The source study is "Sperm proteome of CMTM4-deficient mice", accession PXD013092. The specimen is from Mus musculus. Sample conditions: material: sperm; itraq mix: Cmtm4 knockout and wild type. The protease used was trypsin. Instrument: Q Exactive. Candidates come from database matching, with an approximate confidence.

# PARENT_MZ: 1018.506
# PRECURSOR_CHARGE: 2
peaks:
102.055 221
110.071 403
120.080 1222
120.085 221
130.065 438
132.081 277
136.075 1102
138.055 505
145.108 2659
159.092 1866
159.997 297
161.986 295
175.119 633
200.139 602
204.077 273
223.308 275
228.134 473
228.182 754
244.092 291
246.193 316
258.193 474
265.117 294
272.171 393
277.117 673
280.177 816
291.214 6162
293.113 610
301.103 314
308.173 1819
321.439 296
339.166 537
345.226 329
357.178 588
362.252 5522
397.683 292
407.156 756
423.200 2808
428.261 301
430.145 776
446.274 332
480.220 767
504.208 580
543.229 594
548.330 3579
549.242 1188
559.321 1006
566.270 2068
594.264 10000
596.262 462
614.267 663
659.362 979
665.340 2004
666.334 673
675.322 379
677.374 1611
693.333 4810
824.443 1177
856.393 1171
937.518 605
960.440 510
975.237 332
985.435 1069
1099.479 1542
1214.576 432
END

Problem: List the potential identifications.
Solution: [iTRAQ4plex]-YDGNVYENLFEWAK[iTRAQ4plex] 0.99

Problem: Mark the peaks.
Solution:
y1: 291.21
y2: 362.25
y3: 548.33
y4: 677.37
y5: 824.44
y6: 937.52
b1: 308.17
b2: 423.20
b3: 480.22
b4: 594.26
b5: 693.33
b6: 856.39
b7: 985.44
b8: 1099.48
y2-NH3: 345.23
y4-H2O: 659.36
b5-H2O: 675.32
a1: 280.18
a4: 566.27
a5: 665.34
int NL-CO: 200.14
int NL: 228.13
int EN: 244.09
int YE-CO: 265.12
int FE: 277.12
int YE: 293.11
int ENL-H2O: 339.17
int ENL: 357.18
int YEN: 407.16
Imm-E: 102.06
Imm-F: 120.08
Imm-Y: 136.08
Imm-W: 159.09
tag ion: 145.11

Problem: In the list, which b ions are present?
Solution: b1, b2, b3, b4, b5, b6, b7 and b8.